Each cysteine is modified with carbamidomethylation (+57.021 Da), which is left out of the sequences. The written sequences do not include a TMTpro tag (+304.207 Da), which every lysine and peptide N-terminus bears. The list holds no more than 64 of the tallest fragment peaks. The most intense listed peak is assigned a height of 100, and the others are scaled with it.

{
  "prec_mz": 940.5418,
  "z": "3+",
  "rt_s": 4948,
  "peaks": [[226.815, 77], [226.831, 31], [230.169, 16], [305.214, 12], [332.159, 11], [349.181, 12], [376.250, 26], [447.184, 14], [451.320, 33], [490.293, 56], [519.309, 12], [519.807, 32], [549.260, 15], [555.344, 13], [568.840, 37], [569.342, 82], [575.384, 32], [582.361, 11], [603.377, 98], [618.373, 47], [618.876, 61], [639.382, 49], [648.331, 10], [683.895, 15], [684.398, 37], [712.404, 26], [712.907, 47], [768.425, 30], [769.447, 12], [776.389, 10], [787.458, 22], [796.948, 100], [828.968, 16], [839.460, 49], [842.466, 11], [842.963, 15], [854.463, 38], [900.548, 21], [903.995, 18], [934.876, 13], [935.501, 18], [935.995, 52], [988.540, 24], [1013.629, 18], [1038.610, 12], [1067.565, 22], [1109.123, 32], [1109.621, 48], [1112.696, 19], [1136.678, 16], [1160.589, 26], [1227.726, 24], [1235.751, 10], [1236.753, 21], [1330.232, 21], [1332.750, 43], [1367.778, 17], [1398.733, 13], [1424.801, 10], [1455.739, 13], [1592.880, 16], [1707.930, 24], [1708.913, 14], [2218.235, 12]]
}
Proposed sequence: ANIPSILVN(+0.98)KGDVIQVAESSR, confident, 99%
Precursor error: -0.5 ppm; Matched intensity: 40%; Cleavages seen: 14 of 20; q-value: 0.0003; Precursor neutral mass: 2818.604 Da; Order taken from the database: P4-S5, G11-D12, V13-I14, A17-E18, S19-R21
What each peak is: 305.214 = tag ion | 332.159 = y3-NH3 | 349.181 = y3 | 376.250 = b1 | 490.293 = b2 | 549.260 = y5 | 575.384 = a3 | 603.377 = b3 | 648.331 = y6 | 769.447 = b5-H2O | 776.389 = y7 | 787.458 = b5 | 796.948 = y12++ | 854.463 = y13++ | 900.548 = b6 | 903.995 = y14++ | 988.540 = y9 | 1013.629 = b7 | 1109.123 = y18++ | 1109.621 = y18++ isotope | 1112.696 = b8 | 1160.589 = y11 | 1227.726 = b9 | 1592.880 = y12 | 1707.930 = y13

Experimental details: Digestion of the proteins employed trypsin. Source instrument: Orbitrap Fusion Lumos.